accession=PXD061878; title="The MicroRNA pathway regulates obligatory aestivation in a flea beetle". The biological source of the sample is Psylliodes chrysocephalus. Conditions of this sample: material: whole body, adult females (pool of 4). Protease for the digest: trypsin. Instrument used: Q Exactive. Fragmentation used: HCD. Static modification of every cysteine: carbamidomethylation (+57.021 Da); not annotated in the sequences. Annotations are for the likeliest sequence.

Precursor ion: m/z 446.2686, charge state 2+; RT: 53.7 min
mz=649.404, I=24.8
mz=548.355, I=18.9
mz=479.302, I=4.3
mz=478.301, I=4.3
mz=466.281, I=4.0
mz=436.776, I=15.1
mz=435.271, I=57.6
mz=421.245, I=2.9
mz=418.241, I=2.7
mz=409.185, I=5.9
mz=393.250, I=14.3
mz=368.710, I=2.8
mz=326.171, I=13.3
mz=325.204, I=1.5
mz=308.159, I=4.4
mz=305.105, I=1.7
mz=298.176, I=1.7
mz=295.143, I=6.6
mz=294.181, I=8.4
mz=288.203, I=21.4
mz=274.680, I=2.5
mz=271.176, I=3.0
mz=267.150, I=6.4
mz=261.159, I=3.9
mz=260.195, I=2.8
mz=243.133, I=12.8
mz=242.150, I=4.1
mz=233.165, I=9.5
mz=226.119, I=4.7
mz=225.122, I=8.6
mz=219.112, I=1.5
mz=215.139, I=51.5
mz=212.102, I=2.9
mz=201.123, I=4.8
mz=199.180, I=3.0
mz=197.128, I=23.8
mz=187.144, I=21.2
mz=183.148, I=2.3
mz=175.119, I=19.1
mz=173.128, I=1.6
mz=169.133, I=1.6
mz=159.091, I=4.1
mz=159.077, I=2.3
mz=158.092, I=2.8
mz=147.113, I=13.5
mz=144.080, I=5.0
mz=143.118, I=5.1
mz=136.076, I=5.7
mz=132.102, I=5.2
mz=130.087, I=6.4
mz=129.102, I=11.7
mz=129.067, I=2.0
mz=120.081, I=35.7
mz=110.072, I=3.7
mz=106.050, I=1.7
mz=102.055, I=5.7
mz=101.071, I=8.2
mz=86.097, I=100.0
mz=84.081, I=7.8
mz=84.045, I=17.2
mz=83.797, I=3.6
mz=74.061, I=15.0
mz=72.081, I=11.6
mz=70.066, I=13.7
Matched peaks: T immonium = 74.061; E-H2O immonium = 84.045; L/I immonium = 86.097; a1 = 102.055; F immonium = 120.081; y1-NH3 = 158.092; y1 = 175.119; a2 = 215.139; b2-H2O = 225.122; internal LF-CO = 233.165; b2 = 243.133; internal LF = 261.159; y2-NH3 = 271.176; y4++ = 274.680; y2 = 288.203; y5++ = 325.204; b3-H2O = 326.171; y3-NH3 = 418.241; y3 = 435.271; y4 = 548.355; y5 = 649.404
ID: ELTLFLR - very strong, 99%
Modifications: none; Formula: C42H70N10O11; Calculated monoisotopic mass: 890.5226 Da; Precursor mass error: +0.1 ppm; Bonds covered: 5 of 6; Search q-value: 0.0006; Source protein: Myosin-VIIa (PSYICH_LOCUS3603, A0A9P0CMA8); Protein positions: 1805-1811; Organism: Psylliodes chrysocephalus; Measured neutral mass: 890.523 Da; Order not shown by the fragments: E1-L2